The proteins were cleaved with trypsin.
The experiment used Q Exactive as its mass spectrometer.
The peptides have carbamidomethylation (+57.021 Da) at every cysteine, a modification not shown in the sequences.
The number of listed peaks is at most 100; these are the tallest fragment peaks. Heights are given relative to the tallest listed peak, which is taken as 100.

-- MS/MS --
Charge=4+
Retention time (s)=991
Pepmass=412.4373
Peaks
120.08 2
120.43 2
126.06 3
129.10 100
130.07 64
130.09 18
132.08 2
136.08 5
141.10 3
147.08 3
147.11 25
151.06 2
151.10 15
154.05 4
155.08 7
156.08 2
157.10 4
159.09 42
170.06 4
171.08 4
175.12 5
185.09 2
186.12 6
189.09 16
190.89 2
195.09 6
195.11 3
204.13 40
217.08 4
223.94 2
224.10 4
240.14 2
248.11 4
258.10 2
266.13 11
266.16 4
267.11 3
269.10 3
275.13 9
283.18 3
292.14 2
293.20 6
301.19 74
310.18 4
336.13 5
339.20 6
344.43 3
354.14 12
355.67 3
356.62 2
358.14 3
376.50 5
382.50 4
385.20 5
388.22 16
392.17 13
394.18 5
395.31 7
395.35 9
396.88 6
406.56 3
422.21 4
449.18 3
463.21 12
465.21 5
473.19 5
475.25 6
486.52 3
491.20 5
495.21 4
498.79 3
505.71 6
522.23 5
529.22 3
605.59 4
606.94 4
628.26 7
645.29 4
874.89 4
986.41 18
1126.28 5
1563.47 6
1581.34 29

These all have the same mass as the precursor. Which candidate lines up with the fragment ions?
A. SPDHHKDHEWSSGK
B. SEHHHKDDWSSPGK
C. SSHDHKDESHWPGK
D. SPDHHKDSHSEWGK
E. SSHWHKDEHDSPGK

Chosen: B (SEHHHKDDWSSPGK). b and y ions matched in the spectrum: 3 for A, 11 for B, 4 for C, 3 for D and 5 for E.

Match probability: 99%
Matched peaks: 129.10 is y1-H2O, 301.19 is y3, 159.09 is imm. W, 204.13 is y2, 147.11 is y1, 130.09 is y1-NH3, 986.41 is b8, 388.22 is y4, 189.09 is a2, 151.10 is y3 2+, 354.14 is b3, 463.21 is a4, 628.26 is b5, 186.12 is y2-H2O, 475.25 is y5, 336.13 is b3-H2O, 473.19 is b4-H2O, 491.20 is b4, 217.08 is b2, 283.18 is y3-H2O